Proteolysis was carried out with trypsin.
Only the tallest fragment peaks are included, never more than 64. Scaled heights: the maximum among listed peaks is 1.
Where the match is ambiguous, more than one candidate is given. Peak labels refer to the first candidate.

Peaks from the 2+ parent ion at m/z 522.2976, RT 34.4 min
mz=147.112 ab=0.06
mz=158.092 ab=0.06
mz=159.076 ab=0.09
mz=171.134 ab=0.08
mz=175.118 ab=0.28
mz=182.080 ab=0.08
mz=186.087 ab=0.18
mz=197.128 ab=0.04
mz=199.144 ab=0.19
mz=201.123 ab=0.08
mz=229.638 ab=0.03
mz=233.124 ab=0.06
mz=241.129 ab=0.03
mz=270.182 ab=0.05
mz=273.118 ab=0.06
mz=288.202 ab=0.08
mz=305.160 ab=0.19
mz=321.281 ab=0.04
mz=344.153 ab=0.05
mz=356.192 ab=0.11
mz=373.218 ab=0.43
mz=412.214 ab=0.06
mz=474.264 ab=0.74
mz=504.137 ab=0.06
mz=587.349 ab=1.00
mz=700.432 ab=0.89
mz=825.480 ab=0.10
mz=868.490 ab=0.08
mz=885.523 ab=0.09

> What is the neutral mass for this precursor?
1042.581 Da. Working: subtract the proton mass 1.00728 from the m/z, then multiply by 2.

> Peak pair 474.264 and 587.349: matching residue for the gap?
The separation is 113.085, consistent with leucine or isoleucine (L/I) at residue mass 113.084.

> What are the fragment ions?
175.118 is y1 +R, 373.218 is y3 +PT, 474.264 is y4 +T, 587.349 is y5 +L, 700.432 is y6 +L, 159.076 is b2 +AS, 344.153 is b4 +GQ, 158.092 is y1-NH3, 356.192 is y3-NH3, 868.490 is y8-NH3, 186.087 is GQ internal, 273.118 is SGQ internal

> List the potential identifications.
ASGQLLTPTR - 99%